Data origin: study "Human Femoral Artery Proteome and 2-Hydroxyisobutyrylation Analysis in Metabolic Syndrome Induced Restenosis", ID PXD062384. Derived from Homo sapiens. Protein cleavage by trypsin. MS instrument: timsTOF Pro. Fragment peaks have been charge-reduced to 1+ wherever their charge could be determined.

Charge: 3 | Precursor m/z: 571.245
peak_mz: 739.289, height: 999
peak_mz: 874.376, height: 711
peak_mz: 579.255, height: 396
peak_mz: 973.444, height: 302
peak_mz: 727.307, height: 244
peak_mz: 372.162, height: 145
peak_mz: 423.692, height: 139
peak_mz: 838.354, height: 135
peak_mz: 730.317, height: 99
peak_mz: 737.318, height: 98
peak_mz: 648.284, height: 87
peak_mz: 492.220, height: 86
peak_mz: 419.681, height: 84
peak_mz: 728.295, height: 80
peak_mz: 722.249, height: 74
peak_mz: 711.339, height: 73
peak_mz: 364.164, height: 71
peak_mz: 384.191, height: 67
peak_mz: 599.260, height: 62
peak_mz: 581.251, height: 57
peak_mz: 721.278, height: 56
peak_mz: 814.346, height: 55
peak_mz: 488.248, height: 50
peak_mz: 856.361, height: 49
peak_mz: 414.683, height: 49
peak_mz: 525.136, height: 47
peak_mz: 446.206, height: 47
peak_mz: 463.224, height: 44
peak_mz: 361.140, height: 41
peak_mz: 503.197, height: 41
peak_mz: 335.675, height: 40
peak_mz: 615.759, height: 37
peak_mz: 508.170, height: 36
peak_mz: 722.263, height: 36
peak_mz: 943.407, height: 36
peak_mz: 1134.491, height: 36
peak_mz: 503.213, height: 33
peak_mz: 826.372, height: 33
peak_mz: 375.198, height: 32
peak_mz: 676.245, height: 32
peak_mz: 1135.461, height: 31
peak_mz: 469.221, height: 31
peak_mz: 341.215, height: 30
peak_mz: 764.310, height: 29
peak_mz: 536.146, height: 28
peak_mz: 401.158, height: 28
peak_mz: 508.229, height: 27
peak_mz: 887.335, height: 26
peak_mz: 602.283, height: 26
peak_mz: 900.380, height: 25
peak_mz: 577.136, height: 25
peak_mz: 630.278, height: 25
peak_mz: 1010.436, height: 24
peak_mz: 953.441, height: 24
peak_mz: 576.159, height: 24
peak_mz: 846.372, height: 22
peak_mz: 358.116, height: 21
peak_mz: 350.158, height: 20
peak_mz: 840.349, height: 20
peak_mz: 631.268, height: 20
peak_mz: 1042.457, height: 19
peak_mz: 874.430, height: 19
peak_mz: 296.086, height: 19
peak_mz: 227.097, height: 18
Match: THMGGKPYTC[Carbamidomethyl]SQC[Carbamidomethyl]GK [90%]
Formula: C69H110N22O23S3; Share of listed intensity explained: 39%; Backbone bonds with an ion: 6 of 14; Protein: Zinc finger protein 615 (ZNF615, Q8N8J6); Species: Homo sapiens; Precursor neutral mass: 1710.713 Da
Peak identities:
y3 364.164
y4 492.220
y5 579.255
y6 739.289
y7 840.349
y13^2 737.318
b9 973.444
y6-H2O 721.278
y6-NH3 722.263
y6-H2O^2 361.140